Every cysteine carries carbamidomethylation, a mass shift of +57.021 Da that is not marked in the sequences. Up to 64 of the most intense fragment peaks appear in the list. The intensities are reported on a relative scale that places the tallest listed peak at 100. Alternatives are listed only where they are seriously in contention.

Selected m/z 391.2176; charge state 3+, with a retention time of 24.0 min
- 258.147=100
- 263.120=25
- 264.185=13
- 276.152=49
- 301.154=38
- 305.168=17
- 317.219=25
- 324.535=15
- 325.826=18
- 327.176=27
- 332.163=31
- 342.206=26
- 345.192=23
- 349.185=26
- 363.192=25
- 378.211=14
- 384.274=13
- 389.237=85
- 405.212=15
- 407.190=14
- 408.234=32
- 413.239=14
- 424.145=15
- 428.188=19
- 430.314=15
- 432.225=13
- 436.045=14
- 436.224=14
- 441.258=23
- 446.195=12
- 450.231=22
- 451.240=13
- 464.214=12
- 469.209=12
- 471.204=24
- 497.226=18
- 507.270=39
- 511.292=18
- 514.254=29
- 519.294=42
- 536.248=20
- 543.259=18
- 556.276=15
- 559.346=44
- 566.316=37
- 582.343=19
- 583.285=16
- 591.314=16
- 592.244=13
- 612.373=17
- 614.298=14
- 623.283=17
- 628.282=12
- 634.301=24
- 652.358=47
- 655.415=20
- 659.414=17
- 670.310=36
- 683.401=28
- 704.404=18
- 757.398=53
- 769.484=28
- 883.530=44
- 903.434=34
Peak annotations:
258.15 y2-H2O
389.24 y3
276.15 y2
559.35 y5
670.31 b6
345.19 b3-H2O
450.23 b4
704.40 y6-H2O
413.24 int(GILE)
432.23 b4-H2O
Ranked matches:
  AKYSYGILEK, confident, 98%
Modified residues: none; Elemental formula: C55H86N12O16; Monoisotopic mass: 1170.6285 Da; Precursor mass error: +2.1 ppm; Bonds covered: 5 of 9; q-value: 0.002; Protein: Small ribosomal subunit protein uS4 (rpsD, A5FN16); Location: 58-67; Species: Flavobacterium johnsoniae; Precursor neutral mass: 1170.631 Da

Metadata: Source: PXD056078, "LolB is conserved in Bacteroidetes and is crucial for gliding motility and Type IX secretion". Source organism: Flavobacterium johnsoniae. Protease used: trypsin. Mass spectrometer: timsTOF Pro.